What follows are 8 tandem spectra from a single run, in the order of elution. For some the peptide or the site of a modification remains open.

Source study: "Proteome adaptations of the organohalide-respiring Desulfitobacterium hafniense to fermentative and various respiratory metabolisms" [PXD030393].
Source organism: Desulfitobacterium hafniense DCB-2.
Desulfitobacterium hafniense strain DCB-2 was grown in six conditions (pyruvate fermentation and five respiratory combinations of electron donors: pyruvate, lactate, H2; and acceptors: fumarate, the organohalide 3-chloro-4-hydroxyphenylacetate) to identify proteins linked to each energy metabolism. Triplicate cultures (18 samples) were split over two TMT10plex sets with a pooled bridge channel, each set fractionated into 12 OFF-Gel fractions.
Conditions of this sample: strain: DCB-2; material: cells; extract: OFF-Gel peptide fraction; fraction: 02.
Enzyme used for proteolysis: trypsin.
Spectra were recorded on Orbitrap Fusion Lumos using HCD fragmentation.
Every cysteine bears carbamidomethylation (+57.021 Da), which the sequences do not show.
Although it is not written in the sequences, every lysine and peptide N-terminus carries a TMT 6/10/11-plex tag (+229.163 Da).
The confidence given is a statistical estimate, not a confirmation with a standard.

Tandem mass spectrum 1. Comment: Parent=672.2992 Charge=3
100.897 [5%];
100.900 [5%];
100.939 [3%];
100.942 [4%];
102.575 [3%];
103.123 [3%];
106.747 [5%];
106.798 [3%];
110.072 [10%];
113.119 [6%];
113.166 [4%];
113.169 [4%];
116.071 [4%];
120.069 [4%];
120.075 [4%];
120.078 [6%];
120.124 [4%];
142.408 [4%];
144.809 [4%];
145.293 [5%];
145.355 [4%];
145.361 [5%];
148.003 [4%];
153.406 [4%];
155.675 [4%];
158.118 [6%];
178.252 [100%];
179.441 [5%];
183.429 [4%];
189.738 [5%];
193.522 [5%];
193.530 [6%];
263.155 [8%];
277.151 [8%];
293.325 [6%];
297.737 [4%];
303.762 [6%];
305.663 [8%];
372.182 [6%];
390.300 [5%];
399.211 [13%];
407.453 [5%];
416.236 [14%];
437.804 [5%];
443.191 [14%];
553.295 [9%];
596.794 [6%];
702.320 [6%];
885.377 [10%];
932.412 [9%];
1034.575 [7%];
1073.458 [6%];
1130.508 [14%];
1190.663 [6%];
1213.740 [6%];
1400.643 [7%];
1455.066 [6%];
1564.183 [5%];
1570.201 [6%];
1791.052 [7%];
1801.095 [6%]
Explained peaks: 399.211 is y3 +HSR; 702.320 is y6 +STD; 932.412 is y8 +TE; 1130.508 is y10 +PT; 416.236 is b2 +AD; 553.295 is b3 +H; 277.151 is b3++; 305.663 is b4++ +G; 885.377 is b6 +CD; 443.191 is b6++; 110.072 is H immonium
Proposed sequence: ADHGCDPTTESTDHSR
Reliability: 90%

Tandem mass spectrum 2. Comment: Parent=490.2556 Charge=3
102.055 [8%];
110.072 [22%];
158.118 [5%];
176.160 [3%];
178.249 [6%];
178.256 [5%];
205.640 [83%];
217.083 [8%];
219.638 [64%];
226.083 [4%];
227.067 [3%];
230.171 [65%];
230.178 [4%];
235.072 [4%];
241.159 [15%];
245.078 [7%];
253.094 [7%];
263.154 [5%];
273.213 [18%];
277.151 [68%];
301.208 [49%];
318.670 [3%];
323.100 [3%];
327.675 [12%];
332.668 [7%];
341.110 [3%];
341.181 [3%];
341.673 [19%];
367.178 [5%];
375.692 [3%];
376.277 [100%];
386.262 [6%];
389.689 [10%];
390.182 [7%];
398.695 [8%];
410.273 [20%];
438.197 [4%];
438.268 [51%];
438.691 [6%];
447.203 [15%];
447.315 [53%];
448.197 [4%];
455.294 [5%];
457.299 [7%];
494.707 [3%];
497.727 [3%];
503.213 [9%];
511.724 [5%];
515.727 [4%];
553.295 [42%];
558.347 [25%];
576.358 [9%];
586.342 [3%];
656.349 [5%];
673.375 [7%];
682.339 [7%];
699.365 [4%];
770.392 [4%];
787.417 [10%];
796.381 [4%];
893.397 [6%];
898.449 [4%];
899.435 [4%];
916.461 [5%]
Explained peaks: 376.277 is y1 +K; 447.315 is y2 +A; 576.358 is y3 +E; 673.375 is y4 +N[Ammonia-loss]; 787.417 is y5 +N; 916.461 is y6 +E; 301.208 is b1 +A; 438.268 is b2 +H; 219.638 is b2++; 553.295 is b3 +D; 277.151 is b3++; 682.339 is b4 +E; 341.673 is b4++; 796.381 is b5 +N; 398.695 is b5++; 893.397 is b6 +N[Ammonia-loss]; 447.203 is b6++; 511.724 is b7++ +E; 558.347 is y3-H2O; 656.349 is y4-NH3; 770.392 is y5-NH3; 898.449 is y6-H2O; 899.435 is y6-NH3; 332.668 is b4-H2O++; 389.689 is b5-H2O++; 390.182 is b5-NH3++; 438.197 is b6-H2O++; 438.691 is b6-NH3++; 503.213 is b7-NH3++; 273.213 is a1; 410.273 is a2; 217.083 is DE-CO internal; 227.067 is N[Ammonia-loss]E internal; 245.078 is DE internal; 253.094 is HD internal; 323.100 is ENN[Ammonia-loss]-H2O internal; 341.110 is ENN[Ammonia-loss] internal; 102.055 is E immonium; 110.072 is H immonium; 230.171 is cleaved tag
Proposed sequence: AHDENN[Ammonia-loss]EAK
Reliability: 75%

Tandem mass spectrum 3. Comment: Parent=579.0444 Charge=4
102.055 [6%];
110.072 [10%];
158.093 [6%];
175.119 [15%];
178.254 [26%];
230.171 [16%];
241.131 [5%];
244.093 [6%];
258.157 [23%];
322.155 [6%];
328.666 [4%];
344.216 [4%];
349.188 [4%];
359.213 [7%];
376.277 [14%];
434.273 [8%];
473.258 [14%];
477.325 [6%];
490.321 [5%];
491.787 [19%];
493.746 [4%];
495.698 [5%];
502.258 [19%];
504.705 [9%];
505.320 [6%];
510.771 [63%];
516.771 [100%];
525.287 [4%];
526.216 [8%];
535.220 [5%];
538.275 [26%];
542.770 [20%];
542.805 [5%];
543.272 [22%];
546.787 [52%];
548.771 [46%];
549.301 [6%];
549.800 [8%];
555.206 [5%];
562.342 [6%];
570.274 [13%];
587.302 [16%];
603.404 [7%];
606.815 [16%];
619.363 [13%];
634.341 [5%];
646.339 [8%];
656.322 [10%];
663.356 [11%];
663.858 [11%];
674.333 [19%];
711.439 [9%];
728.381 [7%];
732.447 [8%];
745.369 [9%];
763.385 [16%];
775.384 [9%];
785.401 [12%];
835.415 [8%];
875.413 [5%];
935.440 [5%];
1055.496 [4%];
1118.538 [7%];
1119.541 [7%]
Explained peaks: 376.277 is y1 +K; 477.325 is y2 +T; 711.439 is y4 +PH; 434.273 is y5++ +R; 491.787 is y6++ +D; 549.301 is y7++ +N[Deamidated]; 606.815 is y8++ +D; 663.356 is y9++ +I; 344.216 is b1 +N; 473.258 is b2 +E; 587.302 is b3 +N; 674.333 is b4 +S; 745.369 is b5 +A; 570.274 is b3-NH3; 656.322 is b4-H2O; 646.339 is a4; 102.055 is E immonium; 110.072 is H immonium; 230.171 is cleaved tag; 549.800 is y7++ isotope; 663.858 is y9++ isotope
Proposed sequence: NENSANEIDN[Deamidated]DRPHTK
Reliability: 99%

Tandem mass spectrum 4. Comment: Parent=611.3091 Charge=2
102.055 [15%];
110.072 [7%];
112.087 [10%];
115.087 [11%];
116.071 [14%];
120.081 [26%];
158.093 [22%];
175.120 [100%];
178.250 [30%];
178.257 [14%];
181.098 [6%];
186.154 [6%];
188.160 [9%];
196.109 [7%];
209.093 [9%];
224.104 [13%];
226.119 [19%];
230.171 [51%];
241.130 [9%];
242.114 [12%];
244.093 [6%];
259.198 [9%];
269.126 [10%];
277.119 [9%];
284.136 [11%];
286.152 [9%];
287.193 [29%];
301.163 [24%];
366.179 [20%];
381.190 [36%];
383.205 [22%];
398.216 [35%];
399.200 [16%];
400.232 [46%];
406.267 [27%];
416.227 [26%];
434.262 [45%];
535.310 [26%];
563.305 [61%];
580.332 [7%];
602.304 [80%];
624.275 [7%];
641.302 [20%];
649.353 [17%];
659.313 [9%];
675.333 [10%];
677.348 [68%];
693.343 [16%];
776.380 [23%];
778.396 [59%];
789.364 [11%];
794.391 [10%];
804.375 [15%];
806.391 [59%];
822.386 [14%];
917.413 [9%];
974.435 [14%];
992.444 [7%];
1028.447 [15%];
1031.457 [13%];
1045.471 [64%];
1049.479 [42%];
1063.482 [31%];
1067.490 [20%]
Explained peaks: 175.120 is y1 +R; 416.227 is y3 +P[Oxidation]Q; 659.313 is y5 +NE; 287.193 is b1 +G; 434.262 is b2 +F; 563.305 is b3 +E; 677.348 is b4 +N; 806.391 is b5 +E; 158.093 is y1-NH3; 286.152 is y2-NH3; 398.216 is y3-H2O; 399.200 is y3-NH3; 641.302 is y5-H2O; 917.413 is y7-H2O; 789.364 is b5-NH3; 259.198 is a1; 406.267 is a2; 535.310 is a3; 649.353 is a4; 778.396 is a5; 602.304 is prec-H2O++; 242.114 is P[Oxidation]Q internal; 244.093 is EN internal; 277.119 is FE internal; 102.055 is E immonium; 112.087 is R-NH3 immonium; 120.081 is F immonium; 230.171 is cleaved tag
Proposed sequence: GFENEP[Oxidation]QR
Reliability: 75%

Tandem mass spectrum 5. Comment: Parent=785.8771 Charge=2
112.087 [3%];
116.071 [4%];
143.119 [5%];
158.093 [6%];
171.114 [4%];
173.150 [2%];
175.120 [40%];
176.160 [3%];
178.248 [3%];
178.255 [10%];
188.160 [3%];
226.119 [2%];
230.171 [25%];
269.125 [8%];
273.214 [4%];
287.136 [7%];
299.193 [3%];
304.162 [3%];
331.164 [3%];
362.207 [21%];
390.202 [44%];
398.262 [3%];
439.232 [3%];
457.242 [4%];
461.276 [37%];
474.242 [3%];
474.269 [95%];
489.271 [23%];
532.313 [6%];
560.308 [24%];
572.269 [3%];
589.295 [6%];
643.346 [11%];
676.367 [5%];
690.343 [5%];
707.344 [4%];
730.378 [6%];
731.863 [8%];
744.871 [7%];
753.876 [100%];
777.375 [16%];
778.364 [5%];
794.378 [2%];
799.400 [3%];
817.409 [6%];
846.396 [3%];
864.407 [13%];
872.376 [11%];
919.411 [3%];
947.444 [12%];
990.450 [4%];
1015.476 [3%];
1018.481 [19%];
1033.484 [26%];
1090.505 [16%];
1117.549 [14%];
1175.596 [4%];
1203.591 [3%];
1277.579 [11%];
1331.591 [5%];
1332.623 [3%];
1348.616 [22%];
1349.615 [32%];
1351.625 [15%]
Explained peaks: 175.120 is y1 +R; 304.162 is y2 +Q[Deamidated]; 474.269 is y4 +GL; 589.295 is y5 +D; 690.343 is y6 +T; 777.375 is y7 +S; 864.407 is y8 +S; 390.202 is b1 +C; 489.271 is b2 +V; 560.308 is b3 +A; 707.344 is b4 +M[Oxidation]; 794.378 is b5 +S; 158.093 is y1-NH3; 287.136 is y2-NH3; 457.242 is y4-NH3; 572.269 is y5-NH3; 846.396 is y8-H2O; 947.444 is y9-CH4SO; 1018.481 is y10-CH4SO; 1117.549 is y11-CH4SO; 643.346 is b4-CH4SO; 730.378 is b5-CH4SO; 817.409 is b6-CH4SO; 1033.484 is b8-CH4SO; 1090.505 is b9-CH4SO; 1203.591 is b10-CH4SO; 362.207 is a1; 461.276 is a2; 532.313 is a3; 753.876 is prec-CH4SO++; 143.119 is VA-CO internal; 171.114 is VA internal; 112.087 is R-NH3 immonium; 230.171 is cleaved tag
Proposed sequence: CVAM[Oxidation]SSTDGLQ[Deamidated]R
Reliability: 99%

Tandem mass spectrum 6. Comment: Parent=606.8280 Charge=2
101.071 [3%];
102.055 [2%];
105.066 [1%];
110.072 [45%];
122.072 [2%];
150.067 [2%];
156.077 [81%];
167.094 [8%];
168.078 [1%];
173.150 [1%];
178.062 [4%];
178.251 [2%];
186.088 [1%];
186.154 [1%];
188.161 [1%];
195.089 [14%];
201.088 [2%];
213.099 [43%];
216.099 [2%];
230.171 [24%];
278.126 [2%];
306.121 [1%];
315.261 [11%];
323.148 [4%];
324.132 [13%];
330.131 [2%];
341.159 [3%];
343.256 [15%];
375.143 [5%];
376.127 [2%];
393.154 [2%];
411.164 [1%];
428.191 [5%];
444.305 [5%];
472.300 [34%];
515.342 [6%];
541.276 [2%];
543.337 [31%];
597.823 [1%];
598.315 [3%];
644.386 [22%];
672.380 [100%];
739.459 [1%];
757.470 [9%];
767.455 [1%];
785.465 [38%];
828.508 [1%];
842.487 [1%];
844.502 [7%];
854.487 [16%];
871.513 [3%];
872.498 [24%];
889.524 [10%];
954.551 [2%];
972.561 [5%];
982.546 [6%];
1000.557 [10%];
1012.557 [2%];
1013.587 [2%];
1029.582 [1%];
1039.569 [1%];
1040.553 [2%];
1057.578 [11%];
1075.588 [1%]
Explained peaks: 156.077 is y1 +H; 213.099 is y2 +G; 341.159 is y3 +Q; 428.191 is y4 +S; 541.276 is y5 +L; 343.256 is b1 +I; 472.300 is b2 +E; 543.337 is b3 +A; 672.380 is b4 +E; 785.465 is b5 +L; 872.498 is b6 +S; 1000.557 is b7 +Q; 1057.578 is b8 +G; 195.089 is y2-H2O; 323.148 is y3-H2O; 324.132 is y3-NH3; 411.164 is y4-NH3; 767.455 is b5-H2O; 854.487 is b6-H2O; 982.546 is b7-H2O; 1039.569 is b8-H2O; 1040.553 is b8-NH3; 315.261 is a1; 444.305 is a2; 515.342 is a3; 644.386 is a4; 757.470 is a5; 844.502 is a6; 972.561 is a7; 1029.582 is a8; 597.823 is prec-H2O++; 598.315 is prec-NH3++; 186.088 is QG internal; 201.088 is EA internal; 216.099 is SQ internal; 330.131 is EAE internal; 101.071 is Q immonium; 102.055 is E immonium; 110.072 is H immonium; 230.171 is cleaved tag
Proposed sequence: IEAELSQGH
Reliability: 99%

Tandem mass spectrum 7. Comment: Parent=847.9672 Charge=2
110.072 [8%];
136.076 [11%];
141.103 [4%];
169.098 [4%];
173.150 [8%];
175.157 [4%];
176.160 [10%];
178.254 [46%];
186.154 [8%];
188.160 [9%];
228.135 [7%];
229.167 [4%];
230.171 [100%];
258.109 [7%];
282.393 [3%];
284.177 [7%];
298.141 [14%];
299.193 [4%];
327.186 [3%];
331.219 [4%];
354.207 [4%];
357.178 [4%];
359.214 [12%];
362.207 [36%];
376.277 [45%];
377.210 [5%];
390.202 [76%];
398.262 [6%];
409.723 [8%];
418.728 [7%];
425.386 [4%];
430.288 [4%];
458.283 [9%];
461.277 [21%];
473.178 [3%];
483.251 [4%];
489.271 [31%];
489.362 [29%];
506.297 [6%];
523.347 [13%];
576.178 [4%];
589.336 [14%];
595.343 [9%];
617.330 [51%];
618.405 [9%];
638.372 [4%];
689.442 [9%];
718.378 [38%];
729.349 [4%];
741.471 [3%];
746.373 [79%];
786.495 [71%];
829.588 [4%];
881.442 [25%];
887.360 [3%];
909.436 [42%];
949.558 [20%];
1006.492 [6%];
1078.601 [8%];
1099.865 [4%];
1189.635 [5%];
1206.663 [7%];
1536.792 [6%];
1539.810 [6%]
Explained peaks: 376.277 is y1 +K; 489.362 is y2 +L; 618.405 is y3 +E; 689.442 is y4 +A; 786.495 is y5 +P; 949.558 is y6 +Y; 1078.601 is y7 +E; 1206.663 is y8 +Q; 390.202 is b1 +C; 489.271 is b2 +V; 617.330 is b3 +Q; 746.373 is b4 +E; 909.436 is b5 +Y; 1006.492 is b6 +P; 1189.635 is y8-NH3; 729.349 is b4-NH3; 362.207 is a1; 461.277 is a2; 589.336 is a3; 718.378 is a4; 881.442 is a5; 141.103 is PA-CO internal; 169.098 is PA internal; 228.135 is VQ internal; 258.109 is QE internal; 298.141 is PAE internal; 357.178 is VQE internal; 136.076 is Y immonium; 230.171 is cleaved tag
Proposed sequence: CVQEYPAELK
Reliability: 99%

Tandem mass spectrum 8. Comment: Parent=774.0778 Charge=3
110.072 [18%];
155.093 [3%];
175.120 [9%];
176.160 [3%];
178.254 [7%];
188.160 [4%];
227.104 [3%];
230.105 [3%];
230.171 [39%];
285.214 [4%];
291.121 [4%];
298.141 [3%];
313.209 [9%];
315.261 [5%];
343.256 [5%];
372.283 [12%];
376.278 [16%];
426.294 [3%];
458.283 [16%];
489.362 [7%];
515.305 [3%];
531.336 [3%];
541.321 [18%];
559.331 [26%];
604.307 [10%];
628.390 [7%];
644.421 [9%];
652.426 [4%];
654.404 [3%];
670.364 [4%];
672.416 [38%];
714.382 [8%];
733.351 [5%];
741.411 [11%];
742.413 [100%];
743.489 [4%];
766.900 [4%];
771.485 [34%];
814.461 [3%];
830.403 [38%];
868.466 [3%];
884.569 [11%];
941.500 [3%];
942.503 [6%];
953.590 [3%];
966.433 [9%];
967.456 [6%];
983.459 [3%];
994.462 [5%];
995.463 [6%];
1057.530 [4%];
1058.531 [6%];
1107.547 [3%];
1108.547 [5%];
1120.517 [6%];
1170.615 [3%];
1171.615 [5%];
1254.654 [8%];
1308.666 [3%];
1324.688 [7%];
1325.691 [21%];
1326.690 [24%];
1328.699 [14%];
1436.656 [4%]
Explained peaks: 175.120 is y1 +R; 604.307 is y5; 733.351 is y6 +E; 830.403 is y7 +P; 983.459 is y8 +H[Oxidation]; 1120.517 is y9 +H; 1436.656 is y12 +STQ; 343.256 is b1 +I; 458.283 is b2 +D; 559.331 is b3 +T; 672.416 is b4 +I; 771.485 is b5 +V; 884.569 is b6 +I; 966.433 is y8-NH3; 541.321 is b3-H2O; 654.404 is b4-H2O; 953.590 is b7-H2O; 315.261 is a1; 531.336 is a3; 644.421 is a4; 743.489 is a5; 298.141 is PEA internal; 110.072 is H immonium; 230.171 is cleaved tag
Proposed sequence: IDTIVISTQHH[Oxidation]PEATQER
Reliability: 60%
Alternative assignments: IDTIVISTQH[Oxidation]HPEATQER, 15%
Same sequence; the site is what is uncertain.